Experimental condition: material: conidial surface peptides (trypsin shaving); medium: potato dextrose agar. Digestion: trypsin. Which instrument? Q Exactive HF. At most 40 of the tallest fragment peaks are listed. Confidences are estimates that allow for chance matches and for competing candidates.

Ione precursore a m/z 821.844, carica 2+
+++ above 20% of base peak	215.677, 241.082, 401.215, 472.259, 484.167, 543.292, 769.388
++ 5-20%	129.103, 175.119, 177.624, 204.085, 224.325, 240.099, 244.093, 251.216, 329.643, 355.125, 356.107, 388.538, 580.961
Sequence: EEQDEQDPEAAPER
Probability correct: 0.90
Competing matches: n/a
Elemental formula: C65H99N19O31
Intensity explained: 63%
Cleavages seen: 5 of 13
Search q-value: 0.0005
Precursor neutral mass: 1641.673 Da
Ion assignments: 175.119 = y1, 241.082 = b2-H2O, 244.093 = internal QD, 401.215 = y3, 472.259 = y4, 484.167 = b4-H2O, 543.292 = y5, 769.388 = y7